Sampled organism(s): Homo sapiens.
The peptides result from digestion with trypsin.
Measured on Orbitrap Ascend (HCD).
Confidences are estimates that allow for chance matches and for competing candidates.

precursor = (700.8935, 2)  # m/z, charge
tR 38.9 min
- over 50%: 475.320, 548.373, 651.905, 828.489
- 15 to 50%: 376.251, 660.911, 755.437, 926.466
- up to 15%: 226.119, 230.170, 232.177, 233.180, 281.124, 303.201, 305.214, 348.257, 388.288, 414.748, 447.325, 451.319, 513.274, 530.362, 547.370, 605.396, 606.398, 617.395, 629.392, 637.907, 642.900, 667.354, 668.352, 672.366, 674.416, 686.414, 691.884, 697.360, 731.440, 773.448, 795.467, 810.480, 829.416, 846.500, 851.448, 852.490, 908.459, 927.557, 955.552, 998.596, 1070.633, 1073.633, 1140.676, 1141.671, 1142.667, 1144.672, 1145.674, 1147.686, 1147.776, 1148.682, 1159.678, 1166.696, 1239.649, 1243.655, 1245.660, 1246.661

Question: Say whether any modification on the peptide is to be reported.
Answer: Yes. Modification entry: a TMTpro tag on the N-terminus, phosphorylation on S6 and a TMTpro tag on K8.

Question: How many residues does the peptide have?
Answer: 8 residues in total.

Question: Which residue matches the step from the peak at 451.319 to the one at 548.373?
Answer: Taking the difference yields 97.054, in agreement with proline (P), residue mass 97.053.

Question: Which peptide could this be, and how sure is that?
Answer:
* [TMTpro]-AVPGGS[Phospho]PK[TMTpro], almost certain, 99%

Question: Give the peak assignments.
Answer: 651.905 (precursor-H3PO4²⁺) | 475.320 (b2) | 548.373 (y2) | 828.489 (y6-H3PO4) | 376.251 (b1) | 755.437 (b6-H3PO4) | 926.466 (y6) | 447.325 (a2) | 927.557 (y7-H3PO4) | 305.214 (cleaved tag) | 451.319 (y1) | 348.257 (a1) | 691.884 (precursor-H2O²⁺) | 686.414 (b5) | 852.490 (b7-H3PO4) | 674.416 (y4-H3PO4) | 513.274 (y7²⁺) | 617.395 (y3-H3PO4) | 414.748 (y6-H3PO4²⁺) | 697.360 (y3-H2O) | 530.362 (y2-H2O) | 731.440 (y5-H3PO4) | 629.392 (b4) | 829.416 (y5) | 908.459 (y6-H2O)

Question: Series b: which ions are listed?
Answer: b1, b2, b4 and b5.

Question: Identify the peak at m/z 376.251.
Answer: Ion: b1. m/z: 376.251. Corresponds to the first residue (A), charge 1+.